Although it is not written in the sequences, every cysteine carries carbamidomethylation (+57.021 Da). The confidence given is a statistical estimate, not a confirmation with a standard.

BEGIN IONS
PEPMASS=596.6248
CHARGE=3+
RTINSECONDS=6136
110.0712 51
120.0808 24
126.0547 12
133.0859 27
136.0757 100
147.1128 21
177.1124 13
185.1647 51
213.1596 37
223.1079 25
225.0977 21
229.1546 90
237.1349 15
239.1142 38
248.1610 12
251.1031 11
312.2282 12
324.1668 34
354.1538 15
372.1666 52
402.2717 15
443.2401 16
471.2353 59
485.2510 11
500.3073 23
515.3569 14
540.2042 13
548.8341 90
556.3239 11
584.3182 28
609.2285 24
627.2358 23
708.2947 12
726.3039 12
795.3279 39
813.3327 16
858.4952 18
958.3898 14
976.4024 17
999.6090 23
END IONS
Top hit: THN[+0.9840]GESVSYLFSHVPL
Assignment confidence: 85%
Not ruled out: none of these 15%
Mods: deamidation on N3
Chemical formula: C81H118N20O26
Theoretical neutral mass: 1786.8526 Da
Share of listed intensity explained: 63%
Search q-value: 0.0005
Neutral mass: 1786.853 Da
Order not shown by the fragments: T1-H2, N3-E5, L10-V14, P15-L16
Ion assignments: imm(H) = 110.0712, imm(F) = 120.0808, imm(Y) = 136.0757, internal SY-CO = 223.1079, internal SH = 225.0977, y2 = 229.1546, internal HV = 237.1349, b2 = 239.1142, internal SY = 251.1031, internal SHV = 324.1668, internal FSH-H2O = 354.1538, internal FSH = 372.1666, internal FSHV = 471.2353, internal LFSH = 485.2510, b5 = 540.2042, b6-H2O = 609.2285, b6 = 627.2358, b7-H2O = 708.2947, b7 = 726.3039, b8-H2O = 795.3279, b8 = 813.3327, b9-H2O = 958.3898, b9 = 976.4024

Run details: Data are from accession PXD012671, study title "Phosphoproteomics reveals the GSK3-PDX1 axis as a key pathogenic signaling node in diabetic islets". Species in the dataset: Homo sapiens and Mus musculus. Sample conditions: material: pancreatic islets. For digestion, trypsin was used. Fragment spectra were generated by HCD and measured on Q Exactive.